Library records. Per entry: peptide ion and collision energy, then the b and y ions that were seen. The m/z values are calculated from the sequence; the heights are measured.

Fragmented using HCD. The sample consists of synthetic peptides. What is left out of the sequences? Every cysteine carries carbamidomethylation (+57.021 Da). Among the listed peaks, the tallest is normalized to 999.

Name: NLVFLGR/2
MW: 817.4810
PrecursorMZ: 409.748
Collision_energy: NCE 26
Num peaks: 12
175.119 33 y1
228.134 268 b2
232.140 66 y2
246.650 12 y4^2
296.184 11 y5^2
327.203 131 b3
345.224 107 y3
352.726 3 y6^2
474.271 5 b4
492.293 731 y4
591.361 999 y5
704.445 23 y6

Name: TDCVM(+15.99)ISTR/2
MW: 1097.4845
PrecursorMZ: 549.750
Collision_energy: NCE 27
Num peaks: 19
175.119 59 y1
217.082 368 b2
276.167 115 y2
312.163 15 y5^2
361.697 28 y6^2
363.199 540 y3
377.113 349 b3
441.712 805 y7^2
476.181 84 b4
476.283 441 y4
499.226 125 y8^2
623.216 93 b5
623.318 999 y5
722.387 528 y6
736.300 38 b6
823.332 10 b7
882.417 536 y7
924.380 2 b8
997.444 75 y8

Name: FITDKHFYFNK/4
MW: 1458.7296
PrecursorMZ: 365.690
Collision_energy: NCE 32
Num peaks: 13
147.113 999 y1
261.156 859 y2
261.160 859 b2
408.224 506 y3
428.211 189 y6^2
492.259 114 y7^2
549.772 63 y8^2
571.287 352 y4
600.296 364 y9^2
600.298 364 b9^2
718.356 318 y5
742.388 62 b6
855.415 280 y6

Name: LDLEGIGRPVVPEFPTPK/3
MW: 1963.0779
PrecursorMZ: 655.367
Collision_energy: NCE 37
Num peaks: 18
147.113 145 y1
229.118 455 b2
244.166 999 y2
342.202 82 b3
345.213 67 y3
408.219 59 y7^2
442.266 130 y4
589.334 147 y5
662.375 76 y12^2
747.427 271 y14^2
811.949 117 y15^2
815.430 243 y7
868.491 91 y16^2
914.498 26 y8
926.004 64 y17^2
1110.619 75 y10
1149.663 48 b11
1493.848 36 y14

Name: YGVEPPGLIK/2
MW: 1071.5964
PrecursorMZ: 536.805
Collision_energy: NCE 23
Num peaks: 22
147.113 34 y1
221.092 297 b2
260.197 22 y2
264.181 5 y5^2
312.708 58 y6^2
320.160 276 b3
373.281 3 y3
377.229 7 y7^2
426.763 115 y8^2
430.302 8 y4
449.203 334 b4
455.274 15 y9^2
527.355 41 y5
546.256 10 b5
624.408 999 y6
643.309 3 b6
700.330 2 b7
753.451 435 y7
813.414 16 b8
852.519 102 y8
909.540 197 y9
926.498 26 b9

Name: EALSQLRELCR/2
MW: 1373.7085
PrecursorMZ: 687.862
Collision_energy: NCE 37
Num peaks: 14
175.119 999 y1
201.087 633 b2
314.171 116 b3
335.150 70 y2
423.734 53 y6^2
448.234 290 y3
531.280 79 y8^2
577.276 254 y4
587.822 89 y9^2
623.340 499 y10^2
642.346 199 b6
798.447 79 b7
927.489 93 b8
1200.604 81 b10

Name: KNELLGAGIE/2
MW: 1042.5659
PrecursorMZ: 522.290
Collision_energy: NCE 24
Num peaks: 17
148.060 809 y1
261.145 147 y2
318.166 113 y3
363.711 52 b7^2
372.188 29 b3
389.203 42 y4
392.222 158 b8^2
446.225 209 y5
448.764 84 b9^2
485.272 88 b4
559.309 101 y6
598.356 307 b5
655.377 67 b6
672.393 14 y7
726.414 261 b7
783.436 999 b8
896.520 638 b9

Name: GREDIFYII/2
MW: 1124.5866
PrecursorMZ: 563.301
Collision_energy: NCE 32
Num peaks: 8
132.102 161 y1
245.186 151 y2
359.680 19 b6^2
458.199 134 b4
571.283 149 b5
718.352 650 b6
881.415 999 b7
994.499 138 b8

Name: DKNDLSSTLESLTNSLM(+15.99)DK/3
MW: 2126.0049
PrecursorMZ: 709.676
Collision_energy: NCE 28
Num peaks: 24
147.113 78 y1
244.129 43 b2
262.140 65 y2
409.175 158 y3
412.695 59 y7^2
487.743 40 b9^2
522.259 82 y4
552.264 61 b10^2
586.283 148 b5
595.780 77 b11^2
609.291 247 y5
673.315 129 b6
702.846 49 b13^2
723.334 420 y6
824.382 999 y7
861.395 248 b8
937.466 233 y8
942.449 41 y17^2
974.479 171 b9
1006.496 109 y18^2
1024.498 394 y9
1103.521 87 b10
1153.541 243 y10
1190.554 177 b11

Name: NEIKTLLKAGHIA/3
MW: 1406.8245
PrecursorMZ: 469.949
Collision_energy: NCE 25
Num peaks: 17
203.139 173 y2
244.093 232 b2
298.679 48 y6^2
357.177 135 b3
462.287 103 y9^2
468.257 153 y5
470.795 427 b8^2
526.335 171 y10^2
582.877 432 y11^2
586.320 44 b5
596.352 141 y6
603.354 999 b11^2
647.398 173 y12^2
699.404 40 b6
709.436 57 y7
812.488 49 b7
923.567 58 y9

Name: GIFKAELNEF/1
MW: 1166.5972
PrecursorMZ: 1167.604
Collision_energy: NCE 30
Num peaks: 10
171.113 124 b2
318.181 260 b3
446.276 181 b4
517.313 957 b5
646.356 999 b6
759.440 693 b7
850.430 290 y7
873.483 180 b8
997.499 180 y8
1002.525 288 b9

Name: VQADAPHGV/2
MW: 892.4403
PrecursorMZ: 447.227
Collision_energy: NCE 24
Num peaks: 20
118.086 58 y1
175.108 7 y2
228.134 494 b2
240.632 1 y5^2
298.145 8 y6^2
299.171 64 b3
312.167 30 y3
333.664 2 y7^2
360.177 23 b7^2
388.688 172 b8^2
397.693 155 y8^2
409.219 124 y4
414.198 13 b4
480.257 96 y5
485.235 7 b5
582.288 3 b6
595.283 150 y6
666.321 999 y7
719.347 4 b7
794.379 63 y8

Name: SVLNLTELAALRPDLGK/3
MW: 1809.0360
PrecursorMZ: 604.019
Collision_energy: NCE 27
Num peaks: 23
147.113 40 y1
159.113 666 y3^2
187.108 408 b2
204.134 26 y2
300.192 66 b3
317.218 84 y3
414.235 57 b4
470.782 23 y9^2
527.319 116 b5
527.324 116 y10^2
529.298 53 y5
591.846 135 y11^2
642.370 591 y12^2
685.399 34 y6
698.912 442 y13^2
747.420 79 b14^2
755.933 620 y14^2
803.962 105 b15^2
812.475 999 y15^2
869.520 86 y8
940.557 75 y9
1053.641 31 y10
1283.732 34 y12

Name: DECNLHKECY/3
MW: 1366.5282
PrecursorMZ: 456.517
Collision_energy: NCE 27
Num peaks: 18
182.081 132 y1
245.077 186 b2
342.112 104 y2
368.658 66 y5^2
385.150 4 b6^2
405.107 14 b3
425.200 78 y6^2
471.154 11 y3
482.221 227 y7^2
513.719 13 b8^2
519.150 4 b4
562.237 999 y8^2
593.734 8 b9^2
599.249 112 y4
626.758 94 y9^2
736.308 122 y5
849.392 29 y6
963.435 9 y7